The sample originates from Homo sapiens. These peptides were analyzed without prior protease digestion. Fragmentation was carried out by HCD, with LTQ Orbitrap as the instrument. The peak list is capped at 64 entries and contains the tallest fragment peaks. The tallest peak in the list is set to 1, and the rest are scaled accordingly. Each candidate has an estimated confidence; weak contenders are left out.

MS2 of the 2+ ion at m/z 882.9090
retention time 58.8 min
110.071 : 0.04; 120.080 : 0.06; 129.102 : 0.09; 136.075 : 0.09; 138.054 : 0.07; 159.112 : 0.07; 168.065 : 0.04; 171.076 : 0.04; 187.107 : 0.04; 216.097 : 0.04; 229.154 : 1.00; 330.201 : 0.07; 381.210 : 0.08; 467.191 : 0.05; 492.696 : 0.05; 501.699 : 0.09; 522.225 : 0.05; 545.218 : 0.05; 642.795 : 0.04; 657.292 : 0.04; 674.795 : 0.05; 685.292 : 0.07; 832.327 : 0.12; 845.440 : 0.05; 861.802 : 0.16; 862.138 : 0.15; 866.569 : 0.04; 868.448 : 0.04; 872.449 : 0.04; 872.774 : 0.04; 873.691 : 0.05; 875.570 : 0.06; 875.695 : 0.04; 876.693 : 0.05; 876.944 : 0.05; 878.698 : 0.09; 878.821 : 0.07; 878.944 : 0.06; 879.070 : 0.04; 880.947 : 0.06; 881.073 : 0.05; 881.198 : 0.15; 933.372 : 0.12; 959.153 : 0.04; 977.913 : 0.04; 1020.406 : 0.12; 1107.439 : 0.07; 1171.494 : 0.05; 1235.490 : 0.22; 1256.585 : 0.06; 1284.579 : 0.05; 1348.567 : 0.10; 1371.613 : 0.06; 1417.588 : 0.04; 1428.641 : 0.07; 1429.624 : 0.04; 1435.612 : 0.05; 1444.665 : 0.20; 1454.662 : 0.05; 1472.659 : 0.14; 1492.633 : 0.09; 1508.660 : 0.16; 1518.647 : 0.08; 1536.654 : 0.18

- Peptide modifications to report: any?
  Yes. To be listed: oxidation on M6.

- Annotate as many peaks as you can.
  229.154 is y2 +PL | 330.201 is y3 +T | 522.225 is b4 | 685.292 is b5 +Y | 832.327 is b6 +M(ox) | 933.372 is b7 +T | 467.191 is b7²⁺ | 1020.406 is b8 +S | 1107.439 is b9 +S | 1235.490 is b10 +Q | 1348.567 is b11 +L | 674.795 is b11²⁺ | 1435.612 is b12 +S | 1536.654 is b13 +T | 501.699 is b8-H2O²⁺ | 545.218 is b9-H2O²⁺ | 1171.494 is b10-CH4SO | 1284.579 is b11-CH4SO | 1371.613 is b12-CH4SO | 1417.588 is b12-H2O | 1472.659 is b13-CH4SO | 1518.647 is b13-H2O | 657.292 is a5 | 1508.660 is a13 | 216.097 is int. SQ | 136.075 is imm. Y

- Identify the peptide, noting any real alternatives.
  RDSYYM(ox)TSSQLSTPL (confidence 0.99)

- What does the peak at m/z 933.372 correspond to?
  Peak at m/z 933.372, assigned b7: the first 7 residues (RDSYYMT), charge 1+.

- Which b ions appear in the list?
  b4, b5, b6, b7, b8, b9, b10, b11, b12 and b13.

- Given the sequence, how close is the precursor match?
  The error is -0.1 ppm relative to the theoretical m/z of 882.9091.

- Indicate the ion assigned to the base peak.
  Ion y2 is the peak at m/z 229.154: the last 2 residues (PL), charge 1+.